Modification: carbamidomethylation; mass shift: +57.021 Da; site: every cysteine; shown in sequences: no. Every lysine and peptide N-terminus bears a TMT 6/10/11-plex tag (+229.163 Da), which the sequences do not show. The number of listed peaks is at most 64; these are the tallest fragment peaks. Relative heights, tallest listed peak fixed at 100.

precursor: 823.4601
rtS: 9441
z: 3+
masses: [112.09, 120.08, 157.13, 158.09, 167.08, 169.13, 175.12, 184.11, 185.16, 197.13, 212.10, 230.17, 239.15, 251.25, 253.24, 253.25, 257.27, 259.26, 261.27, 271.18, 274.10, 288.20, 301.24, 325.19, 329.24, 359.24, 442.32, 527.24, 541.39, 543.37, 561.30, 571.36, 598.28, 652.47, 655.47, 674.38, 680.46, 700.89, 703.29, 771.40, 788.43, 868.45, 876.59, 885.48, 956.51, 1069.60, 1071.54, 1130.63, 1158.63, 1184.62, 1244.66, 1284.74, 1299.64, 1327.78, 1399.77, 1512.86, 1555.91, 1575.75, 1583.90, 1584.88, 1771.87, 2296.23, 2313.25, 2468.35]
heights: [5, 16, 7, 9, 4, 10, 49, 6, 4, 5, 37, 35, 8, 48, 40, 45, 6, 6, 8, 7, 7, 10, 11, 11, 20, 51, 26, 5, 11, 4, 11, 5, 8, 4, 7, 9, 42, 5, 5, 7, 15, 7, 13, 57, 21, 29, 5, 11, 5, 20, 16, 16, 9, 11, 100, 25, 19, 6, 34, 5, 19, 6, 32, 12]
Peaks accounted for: immonium R-NH3 at 112.09, immonium F at 120.08, y1-NH3 at 158.09, int. PV-CO at 169.13, y1 at 175.12, int. PN-CO at 184.11, int. PV at 197.13, int. PN at 212.10, whole tag at 230.17, y2-NH3 at 271.18, int. SDA at 274.10, y2 at 288.20, a1 at 301.24, int. PNI at 325.19, b1 at 329.24, y3 at 359.24, b2 at 442.32, int. PNISD at 527.24, b3 at 541.39, y5 at 561.30, int. PNISDA at 598.28, y6 at 674.38, b4-NH3 at 680.46, int. PVFEDD at 703.29, y7-NH3 at 771.40, y7 at 788.43, y8-NH3 at 868.45, b6-NH3 at 876.59, y8 at 885.48, y9 at 956.51, y10 at 1069.60, y11 at 1184.62, b9 at 1284.74, y12 at 1299.64, b10 at 1399.77, b11 at 1512.86, a12 at 1555.91, b12 at 1583.90, y16 at 1771.87, precursor at 2468.35
Peptide candidates:
* VIVRPVFEDDLAPNISDALR	99%
Mods: only the fixed ones; Molecular formula: C108[13C]4H183N28[15N]O33; Calculated mass: 2467.3638 Da; Intensity explained: 73%; Backbone bonds with an ion: 15 of 19; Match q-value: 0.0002; Protein: Uncharacterized protein (AM593_03273, A0A3R5Q337); Order not shown by the fragments: P5-E8, S16-D17

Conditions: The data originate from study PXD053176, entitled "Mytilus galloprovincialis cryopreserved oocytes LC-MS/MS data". Species sampled: Mytilus galloprovincialis. Enzyme: trypsin. Recorded on LTQ Orbitrap Elite.